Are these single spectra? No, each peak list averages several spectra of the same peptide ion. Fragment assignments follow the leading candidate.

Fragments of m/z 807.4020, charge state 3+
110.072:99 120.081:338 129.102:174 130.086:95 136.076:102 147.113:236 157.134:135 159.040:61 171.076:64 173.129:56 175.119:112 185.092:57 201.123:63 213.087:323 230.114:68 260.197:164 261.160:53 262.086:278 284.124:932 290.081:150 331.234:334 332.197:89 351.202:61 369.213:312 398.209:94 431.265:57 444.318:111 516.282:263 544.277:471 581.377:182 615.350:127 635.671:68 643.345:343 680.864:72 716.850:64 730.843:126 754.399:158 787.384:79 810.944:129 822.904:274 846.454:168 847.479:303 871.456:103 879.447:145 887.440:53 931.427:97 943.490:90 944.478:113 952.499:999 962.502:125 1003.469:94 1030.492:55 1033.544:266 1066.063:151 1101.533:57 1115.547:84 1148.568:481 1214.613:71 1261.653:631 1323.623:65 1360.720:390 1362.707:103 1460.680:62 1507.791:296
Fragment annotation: y1 (147.113), y2 (260.197), y3 (331.234), y4 (444.318), y5 (581.377), y7 (847.479), y8 (962.502), y9 (1033.544), y10 (1148.568), y11 (1261.653), y12 (1360.720), y12++ (680.864), y13 (1507.791), y13++ (754.399), y14++ (810.944), y15++ (846.454), y17++ (952.499), y20++ (1066.063), b2 (290.081), y1-H2O (129.102), y1-NH3 (130.086), y17-H2O++ (943.490), a2 (262.086), PD-CO internal (185.092), PD internal (213.087), LF internal (261.160), PDA internal (284.124), ALF internal (332.197), ALFV internal (431.265), PDALF internal (544.277), PDALFV internal (643.345), Imm-H (110.072), Imm-F (120.081)
Proposed peptide: DM(carb)GGLPDALFVIDADHEHIAIK (secure)
PTMs: carbamylation on M2; Matched intensity: 73%; Order not shown by the fragments: D1-M2, G3-L5, P6-D7, H16-E17

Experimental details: The sample originates from Escherichia coli. Precursors were fragmented using HCD.